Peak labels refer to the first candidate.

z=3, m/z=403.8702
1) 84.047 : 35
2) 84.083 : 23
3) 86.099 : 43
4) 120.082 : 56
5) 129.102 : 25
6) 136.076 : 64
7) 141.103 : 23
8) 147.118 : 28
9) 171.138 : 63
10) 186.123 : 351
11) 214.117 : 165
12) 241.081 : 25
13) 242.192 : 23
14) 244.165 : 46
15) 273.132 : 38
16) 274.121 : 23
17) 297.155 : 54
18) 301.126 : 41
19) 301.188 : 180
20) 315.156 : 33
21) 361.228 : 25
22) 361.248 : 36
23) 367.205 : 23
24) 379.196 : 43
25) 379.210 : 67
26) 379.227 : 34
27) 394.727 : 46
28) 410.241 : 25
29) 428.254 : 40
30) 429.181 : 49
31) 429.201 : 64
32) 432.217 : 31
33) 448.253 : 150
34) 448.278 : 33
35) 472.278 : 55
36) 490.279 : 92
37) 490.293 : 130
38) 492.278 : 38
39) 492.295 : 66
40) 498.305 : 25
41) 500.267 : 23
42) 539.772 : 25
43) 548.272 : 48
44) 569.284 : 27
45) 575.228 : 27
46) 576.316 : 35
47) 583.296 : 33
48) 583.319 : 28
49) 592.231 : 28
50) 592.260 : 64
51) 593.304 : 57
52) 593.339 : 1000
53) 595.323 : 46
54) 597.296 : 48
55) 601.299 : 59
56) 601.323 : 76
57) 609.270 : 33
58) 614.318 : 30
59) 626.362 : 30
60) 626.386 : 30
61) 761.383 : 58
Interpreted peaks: 361.248 y3 | 490.293 y4 | 548.272 y8²⁺ | 301.126 b2 | 429.181 b3 | 592.260 b4 | 129.102 y1-H2O | 472.278 y4-H2O | 601.323 y5-NH3 | 539.772 y8-NH3²⁺ | 575.228 b4-NH3 | 273.132 a2 | 86.099 imm(L/I) | 136.076 imm(Y)
Ranking: {"NWQYQETIK": 0.90}
Modified residues: none
Calculated mass: 1208.5826 Da
Error: +5.1 ppm
Share of listed intensity explained: 17%
Bonds covered: 6 of 8
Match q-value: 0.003
Protein's organism: Homo sapiens
Residues the ladder does not order: T7-K9

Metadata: Sample: Homo sapiens. Sample conditions: material: induced pluripotent stem cells; strain: 32R1-P32. The digestion used trypsin. Acquired on TripleTOF 5600.